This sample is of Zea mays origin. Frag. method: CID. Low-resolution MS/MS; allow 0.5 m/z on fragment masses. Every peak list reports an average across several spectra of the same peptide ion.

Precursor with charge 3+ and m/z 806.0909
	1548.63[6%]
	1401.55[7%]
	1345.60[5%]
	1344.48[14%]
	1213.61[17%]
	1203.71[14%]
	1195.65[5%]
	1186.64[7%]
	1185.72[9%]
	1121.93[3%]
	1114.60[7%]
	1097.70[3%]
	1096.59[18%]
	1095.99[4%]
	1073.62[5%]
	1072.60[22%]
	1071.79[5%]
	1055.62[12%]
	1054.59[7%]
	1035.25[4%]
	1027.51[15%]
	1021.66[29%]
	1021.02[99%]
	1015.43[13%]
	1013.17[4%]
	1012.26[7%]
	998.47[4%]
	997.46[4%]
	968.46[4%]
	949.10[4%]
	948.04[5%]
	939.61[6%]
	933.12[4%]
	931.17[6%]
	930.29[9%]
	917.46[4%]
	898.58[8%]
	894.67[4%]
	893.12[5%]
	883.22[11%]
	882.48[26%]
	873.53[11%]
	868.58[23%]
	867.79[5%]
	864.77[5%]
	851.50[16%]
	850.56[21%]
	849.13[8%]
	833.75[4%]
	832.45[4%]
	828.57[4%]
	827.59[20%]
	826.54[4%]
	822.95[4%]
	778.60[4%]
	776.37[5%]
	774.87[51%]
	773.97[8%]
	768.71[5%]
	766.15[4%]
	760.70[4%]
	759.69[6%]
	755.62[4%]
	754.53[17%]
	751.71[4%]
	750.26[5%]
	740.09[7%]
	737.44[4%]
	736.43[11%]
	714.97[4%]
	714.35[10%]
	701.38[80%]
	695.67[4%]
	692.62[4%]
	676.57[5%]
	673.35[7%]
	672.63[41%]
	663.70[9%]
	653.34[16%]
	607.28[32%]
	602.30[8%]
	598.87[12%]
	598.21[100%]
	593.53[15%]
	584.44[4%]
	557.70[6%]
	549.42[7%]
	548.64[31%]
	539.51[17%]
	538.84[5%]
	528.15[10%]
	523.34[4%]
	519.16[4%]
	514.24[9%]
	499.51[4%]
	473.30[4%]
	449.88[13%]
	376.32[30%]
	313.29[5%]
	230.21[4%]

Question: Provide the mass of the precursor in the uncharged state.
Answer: 2415.251 Da, from (m/z − 1.00728) × 3.

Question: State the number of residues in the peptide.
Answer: Peptide length = 18 residues.

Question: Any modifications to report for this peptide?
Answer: Yes. To be listed: a TMT 6/10/11-plex tag on the N-terminus and a TMT 6/10/11-plex tag on K18.

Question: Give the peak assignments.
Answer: y1 376.32 | y2 539.51 | y3 653.34 | y4 754.53 | y5 868.58 | y6 1015.43 | y7 1072.60 | y8 1203.71 | y8(2+) 602.30 | y10(2+) 695.67 | b5 714.35 | b6 827.59 | b7 898.58 | b7(2+) 449.88 | b8 1027.51 | b9 1114.60 | b10 1213.61 | b10(2+) 607.28 | b11(2+) 672.63 | b12(2+) 701.38 | b13(2+) 774.87 | b15(2+) 882.48 | b16(2+) 939.61 | b17(2+) 1021.02 | y4-18 736.43 | y5-18 850.56 | y7-18 1054.59 | y7-17 1055.62 | b9-18 1096.59 | b9-18(2+) 548.64 | b10-18 1195.65 | b10-18(2+) 598.21 | b15-18(2+) 873.53 | y8-18 or a10 1185.72 | y4 M+1 755.62 | b6 M+1 828.57 | y7 M+1 1073.62 | b9-18 M+1 1097.70

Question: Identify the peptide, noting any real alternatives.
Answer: (+229.16)-AAINDIAESVMGFNTNYK(+229.16), 0.99

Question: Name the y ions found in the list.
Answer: y1, y2, y3, y4, y5, y6, y7, y8 and y10.